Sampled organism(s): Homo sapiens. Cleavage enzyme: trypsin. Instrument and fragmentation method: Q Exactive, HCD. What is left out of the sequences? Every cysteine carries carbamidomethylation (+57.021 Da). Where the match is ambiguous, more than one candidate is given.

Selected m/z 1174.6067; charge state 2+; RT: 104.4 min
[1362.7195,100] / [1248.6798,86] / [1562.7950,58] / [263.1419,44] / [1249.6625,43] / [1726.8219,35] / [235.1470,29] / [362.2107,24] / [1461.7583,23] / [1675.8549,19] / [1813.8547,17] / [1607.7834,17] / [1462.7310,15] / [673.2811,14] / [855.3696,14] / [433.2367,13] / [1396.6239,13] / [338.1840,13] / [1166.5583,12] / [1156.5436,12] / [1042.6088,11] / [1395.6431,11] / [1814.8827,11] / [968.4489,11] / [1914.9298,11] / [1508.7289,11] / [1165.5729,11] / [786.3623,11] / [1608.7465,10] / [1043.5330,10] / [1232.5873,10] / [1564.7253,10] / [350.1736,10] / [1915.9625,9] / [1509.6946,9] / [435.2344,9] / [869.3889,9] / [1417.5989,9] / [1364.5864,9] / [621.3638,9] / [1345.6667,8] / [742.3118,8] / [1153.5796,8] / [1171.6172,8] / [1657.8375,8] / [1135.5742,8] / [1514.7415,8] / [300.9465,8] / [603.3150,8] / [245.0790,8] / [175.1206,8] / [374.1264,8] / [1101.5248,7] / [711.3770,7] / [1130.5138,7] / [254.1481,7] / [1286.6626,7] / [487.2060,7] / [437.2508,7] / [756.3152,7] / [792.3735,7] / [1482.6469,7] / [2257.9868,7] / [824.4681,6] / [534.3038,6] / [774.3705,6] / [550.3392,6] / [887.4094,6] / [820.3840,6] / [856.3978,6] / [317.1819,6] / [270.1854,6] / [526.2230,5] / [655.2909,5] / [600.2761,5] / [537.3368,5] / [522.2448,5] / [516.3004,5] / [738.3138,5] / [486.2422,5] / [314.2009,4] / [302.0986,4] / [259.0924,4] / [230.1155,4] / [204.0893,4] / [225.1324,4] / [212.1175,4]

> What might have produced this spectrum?
GEDEELLTVNPESNSLALVYR, probability 99%

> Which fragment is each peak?
175.1206: y1, 338.1840: y2, 437.2508: y3, 550.3392: y4, 621.3638: y5, 1248.6798: y11, 1362.7195: y12, 1461.7583: y13, 1562.7950: y14, 302.0986: b3, 673.2811: b6, 786.3623: b7, 887.4094: b8, 1345.6667: y12-NH3, 869.3889: b8-H2O, 968.4489: b9-H2O, 1395.6431: b13-H2O, 1396.6239: b13-NH3, 1509.6946: b14-H2O, 1165.5729: precursor-H2O(2+), 487.2060: internal DEEL

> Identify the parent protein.
Prolyl 3-hydroxylase OGFOD1 (OGFOD1, Q8N543), residues 485 to 505.

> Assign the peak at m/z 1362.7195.
m/z 1362.7195 is labelled y12, which refers to the last 12 residues (NPESNSLALVYR), charge 1+.